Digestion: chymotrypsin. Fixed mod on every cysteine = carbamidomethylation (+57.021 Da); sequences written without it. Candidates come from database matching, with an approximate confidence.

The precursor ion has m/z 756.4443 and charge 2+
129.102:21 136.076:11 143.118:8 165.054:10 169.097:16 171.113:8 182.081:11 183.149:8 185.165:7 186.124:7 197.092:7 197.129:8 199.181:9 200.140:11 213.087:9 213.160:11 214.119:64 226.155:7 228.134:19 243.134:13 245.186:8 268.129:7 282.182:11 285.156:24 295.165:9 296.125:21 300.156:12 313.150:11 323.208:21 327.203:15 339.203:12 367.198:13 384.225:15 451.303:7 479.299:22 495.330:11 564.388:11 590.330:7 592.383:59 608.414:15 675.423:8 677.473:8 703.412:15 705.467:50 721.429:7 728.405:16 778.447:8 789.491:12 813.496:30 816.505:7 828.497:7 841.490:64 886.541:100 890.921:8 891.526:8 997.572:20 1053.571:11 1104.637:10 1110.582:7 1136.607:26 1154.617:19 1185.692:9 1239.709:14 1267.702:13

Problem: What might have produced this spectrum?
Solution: VNLGIEPPKGVLLY
Probability: 99%

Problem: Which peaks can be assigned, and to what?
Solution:
m/z 136.076: imm Y
m/z 182.081: y1
m/z 186.124: a2
m/z 197.092: b2-NH3
m/z 214.119: b2
m/z 285.156: NLG internal
m/z 295.165: y2
m/z 300.156: GIE internal
m/z 323.208: PPK internal
m/z 327.203: b3
m/z 367.198: b4-NH3
m/z 384.225: b4
m/z 479.299: b5-H2O
m/z 495.330: PKGVL internal
m/z 592.383: PPKGVL internal
m/z 608.414: PKGVLL internal
m/z 789.491: y7
m/z 886.541: y8
m/z 997.572: y9-H2O
m/z 1104.637: b11
m/z 1185.692: y11